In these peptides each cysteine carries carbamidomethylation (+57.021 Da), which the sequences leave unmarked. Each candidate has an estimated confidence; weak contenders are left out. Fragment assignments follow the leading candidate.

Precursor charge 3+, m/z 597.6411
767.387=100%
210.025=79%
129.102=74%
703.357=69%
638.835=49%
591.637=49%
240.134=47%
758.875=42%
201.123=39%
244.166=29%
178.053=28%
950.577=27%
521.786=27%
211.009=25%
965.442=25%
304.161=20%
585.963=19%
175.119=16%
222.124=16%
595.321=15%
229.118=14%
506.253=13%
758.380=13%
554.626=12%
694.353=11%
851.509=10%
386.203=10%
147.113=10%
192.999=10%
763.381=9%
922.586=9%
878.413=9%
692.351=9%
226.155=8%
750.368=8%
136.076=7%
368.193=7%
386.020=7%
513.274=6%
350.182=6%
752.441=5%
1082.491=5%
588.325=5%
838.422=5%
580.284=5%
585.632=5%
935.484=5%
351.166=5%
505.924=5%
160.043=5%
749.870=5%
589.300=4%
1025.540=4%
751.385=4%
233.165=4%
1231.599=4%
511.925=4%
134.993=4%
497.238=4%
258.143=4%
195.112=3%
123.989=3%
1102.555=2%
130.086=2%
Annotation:
y1: 175.119
y2: 304.161
y4: 589.300
y8 2+: 521.786
y9 2+: 595.321
y10 2+: 638.835
y11 2+: 703.357
y12 2+: 767.387
y12 3+: 511.925
y13 3+: 554.626
b2: 258.143
b3: 386.203
y5-NH3 2+: 351.166
y8-NH3: 1025.540
y8-NH3 2+: 513.274
y11-H2O 2+: 694.353
y12-H2O 2+: 758.380
y12-NH3 2+: 758.875
b2-H2O: 240.134
b3-H2O: 368.193
b4-H2O: 497.238
parent-H2O 3+: 591.637
VE-CO internal: 201.123
PK internal: 226.155
VE internal: 229.118
Possible sequences:
#1 EKQESFPKVEREER (near certain)
Modified residues: none
Calculated monoisotopic mass: 1789.8959 Da
Precursor error: +3.1 ppm
Share of listed intensity explained: 53%
Bond coverage: 9 of 13
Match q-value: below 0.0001
Protein: IP13321p (Dmel\CG15784, Q9W4C1)
Organism: Drosophila melanogaster
Precursor neutral mass: 1789.901 Da

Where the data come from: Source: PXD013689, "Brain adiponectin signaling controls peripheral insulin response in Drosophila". Sample origin: Drosophila melanogaster. The sample was digested using trypsin. The data come from Q Exactive.